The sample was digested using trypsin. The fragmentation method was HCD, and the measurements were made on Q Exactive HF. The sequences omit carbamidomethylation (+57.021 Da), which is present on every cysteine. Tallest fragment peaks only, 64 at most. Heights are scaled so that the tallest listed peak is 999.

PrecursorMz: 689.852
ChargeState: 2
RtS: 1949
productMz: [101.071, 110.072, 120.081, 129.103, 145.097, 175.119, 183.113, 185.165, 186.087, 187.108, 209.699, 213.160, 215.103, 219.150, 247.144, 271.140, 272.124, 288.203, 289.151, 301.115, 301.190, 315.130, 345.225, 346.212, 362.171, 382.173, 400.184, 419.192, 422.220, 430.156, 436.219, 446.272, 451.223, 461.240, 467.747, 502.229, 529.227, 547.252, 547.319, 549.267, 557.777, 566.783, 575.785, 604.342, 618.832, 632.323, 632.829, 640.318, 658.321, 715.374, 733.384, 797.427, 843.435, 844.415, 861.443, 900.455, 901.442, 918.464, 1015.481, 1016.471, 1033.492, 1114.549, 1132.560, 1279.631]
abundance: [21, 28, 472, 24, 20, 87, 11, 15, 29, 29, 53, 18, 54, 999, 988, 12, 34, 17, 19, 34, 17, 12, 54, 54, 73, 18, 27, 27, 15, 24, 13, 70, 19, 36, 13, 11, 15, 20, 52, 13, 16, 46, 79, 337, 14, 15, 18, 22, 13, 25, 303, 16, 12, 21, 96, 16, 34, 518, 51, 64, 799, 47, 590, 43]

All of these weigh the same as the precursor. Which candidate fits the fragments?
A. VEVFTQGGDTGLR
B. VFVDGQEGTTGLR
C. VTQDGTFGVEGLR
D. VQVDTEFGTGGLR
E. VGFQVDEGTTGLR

Pick B, VFVDGQEGTTGLR.

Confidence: almost certain, 99%
Annotation: 101.071: imm(Q), 120.081: imm(F), 175.119: y1, 186.087: internal-GQ, 187.108: internal-VD-CO, 215.103: internal-VD, 219.150: a2, 247.144: b2, 272.124: internal-VDG, 288.203: y2, 301.115: internal-DGQ, 315.130: internal-GQE, 345.225: y3, 346.212: b3, 362.171: internal-FVD, 400.184: internal-VDGQ, 419.192: internal-FVDG, 422.220: y8-H2O²⁺, 430.156: internal-DGQE, 446.272: y4, 451.223: y9-NH3²⁺, 461.240: b4, 547.319: y5, 557.777: y11-H2O²⁺, 566.783: y11²⁺, 604.342: y6, 640.318: y12²⁺, 715.374: y7-H2O, 733.384: y7, 843.435: y8-H2O, 844.415: y8-NH3, 861.443: y8, 900.455: y9-H2O, 901.442: y9-NH3, 918.464: y9, 1015.481: y10-H2O, 1016.471: b10-H2O, 1033.492: y10, 1114.549: y11-H2O, 1132.560: y11, 1279.631: y12